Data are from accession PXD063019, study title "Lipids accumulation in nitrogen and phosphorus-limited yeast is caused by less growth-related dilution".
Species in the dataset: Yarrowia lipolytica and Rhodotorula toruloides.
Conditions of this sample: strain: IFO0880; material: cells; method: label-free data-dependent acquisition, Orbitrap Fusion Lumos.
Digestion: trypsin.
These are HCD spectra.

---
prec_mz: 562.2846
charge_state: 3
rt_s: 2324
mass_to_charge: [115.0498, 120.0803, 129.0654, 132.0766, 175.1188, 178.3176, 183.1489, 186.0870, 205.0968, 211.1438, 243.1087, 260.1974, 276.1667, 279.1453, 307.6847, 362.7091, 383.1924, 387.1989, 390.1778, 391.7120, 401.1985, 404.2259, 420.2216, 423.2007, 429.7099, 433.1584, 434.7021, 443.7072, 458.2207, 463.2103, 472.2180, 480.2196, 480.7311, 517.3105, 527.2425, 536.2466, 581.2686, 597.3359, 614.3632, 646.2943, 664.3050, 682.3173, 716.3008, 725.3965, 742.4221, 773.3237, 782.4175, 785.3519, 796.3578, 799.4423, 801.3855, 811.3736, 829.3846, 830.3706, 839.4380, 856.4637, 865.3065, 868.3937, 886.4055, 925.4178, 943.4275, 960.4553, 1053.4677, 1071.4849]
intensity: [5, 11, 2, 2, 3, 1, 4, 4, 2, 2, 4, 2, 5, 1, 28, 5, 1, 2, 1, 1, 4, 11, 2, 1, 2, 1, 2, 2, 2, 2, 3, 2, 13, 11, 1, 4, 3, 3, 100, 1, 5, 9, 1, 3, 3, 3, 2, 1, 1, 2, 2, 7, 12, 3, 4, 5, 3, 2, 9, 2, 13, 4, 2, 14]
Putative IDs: {"LGDHGTTFGGQPLQTR": "secure"}
Modified residues: none | Chemical formula: C72H113N23O24 | Calculated mass: 1683.8329 Da | Precursor mass error: -0.5 ppm | Cleavages seen: 12 of 15 | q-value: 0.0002
Fragment annotation: [(175.1188, "y1"), (276.1667, "y2"), (404.2259, "y3"), (517.3105, "y4"), (614.3632, "y5"), (307.6847, "y5++"), (742.4221, "y6"), (799.4423, "y7"), (856.4637, "y8"), (423.2007, "b4"), (480.2196, "b5"), (581.2686, "b6"), (682.3173, "b7"), (829.3846, "b8"), (886.4055, "b9"), (443.7072, "b9++"), (943.4275, "b10"), (472.2180, "b10++"), (1071.4849, "b11"), (536.2466, "b11++"), (387.1989, "y3-NH3"), (597.3359, "y5-NH3"), (725.3965, "y6-NH3"), (362.7091, "y6-H2O++"), (782.4175, "y7-NH3"), (391.7120, "y7-NH3++"), (839.4380, "y8-NH3"), (420.2216, "y8-NH3++"), (664.3050, "b7-H2O"), (811.3736, "b8-H2O"), (868.3937, "b9-H2O"), (434.7021, "b9-H2O++"), (925.4178, "b10-H2O"), (463.2103, "b10-H2O++"), (1053.4677, "b11-H2O"), (527.2425, "b11-H2O++"), (801.3855, "a8"), (115.0498, "int. GG"), (183.1489, "int. PL-CO"), (186.0870, "int. GQ"), (205.0968, "int. FG"), (211.1438, "int. PL"), (243.1087, "int. GGQ"), (390.1778, "int. FGGQ"), (120.0803, "immonium F")]